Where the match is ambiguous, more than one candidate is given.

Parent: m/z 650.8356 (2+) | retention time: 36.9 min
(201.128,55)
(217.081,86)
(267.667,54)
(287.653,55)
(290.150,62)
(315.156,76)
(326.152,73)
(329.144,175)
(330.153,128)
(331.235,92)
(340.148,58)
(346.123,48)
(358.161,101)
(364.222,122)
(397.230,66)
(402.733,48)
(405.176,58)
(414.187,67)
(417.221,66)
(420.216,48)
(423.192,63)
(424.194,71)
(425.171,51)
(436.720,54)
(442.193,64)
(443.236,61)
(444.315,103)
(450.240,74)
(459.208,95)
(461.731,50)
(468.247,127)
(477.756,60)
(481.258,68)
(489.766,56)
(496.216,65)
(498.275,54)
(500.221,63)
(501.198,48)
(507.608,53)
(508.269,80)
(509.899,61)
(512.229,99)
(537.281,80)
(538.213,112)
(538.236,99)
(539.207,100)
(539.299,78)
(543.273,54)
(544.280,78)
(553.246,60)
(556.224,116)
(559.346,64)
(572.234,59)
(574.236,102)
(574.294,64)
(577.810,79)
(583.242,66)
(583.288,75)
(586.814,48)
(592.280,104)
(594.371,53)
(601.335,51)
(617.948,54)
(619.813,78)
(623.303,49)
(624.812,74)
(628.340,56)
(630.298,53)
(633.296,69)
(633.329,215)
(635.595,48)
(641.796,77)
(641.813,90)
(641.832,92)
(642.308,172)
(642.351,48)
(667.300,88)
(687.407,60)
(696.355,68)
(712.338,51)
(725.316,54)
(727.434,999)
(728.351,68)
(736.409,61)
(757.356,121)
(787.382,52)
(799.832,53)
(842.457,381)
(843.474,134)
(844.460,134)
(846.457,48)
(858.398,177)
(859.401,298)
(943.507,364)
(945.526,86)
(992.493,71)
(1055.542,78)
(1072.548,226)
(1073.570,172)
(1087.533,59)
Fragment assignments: [(331.24, "y3 +ALK"), (444.32, "y4 +I"), (559.35, "y5 +D"), (727.43, "y7 +PA"), (364.22, "y7^2"), (842.46, "y8 +D"), (943.51, "y9 +T"), (1072.55, "y10 +E"), (358.16, "b3 +EVE"), (459.21, "b4 +T"), (574.24, "b5 +D"), (577.81, "y11-17^2"), (340.15, "b3-18"), (556.22, "b5-18"), (641.83, "p-18^2"), (346.12, "internal ETD"), (468.25, "internal PADIA")]
Plausible peptides:
  EVETDPADIALK [near certain]
Calculated monoisotopic mass: 1299.6558 Da
Error: +0.6 ppm
Intensity explained: 33%
Backbone bonds with an ion: 7 of 11
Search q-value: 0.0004
Residues whose order the peaks leave open: E1-V2, P6-A7, A10-K12

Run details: Source organism: Phocaeicola dorei CL02T00C15. Sample conditions: strain: CL02T00C15; medium: SAB+ broth. The peptides come from proteins digested with trypsin. What were the spectra measured on? timsTOF Pro.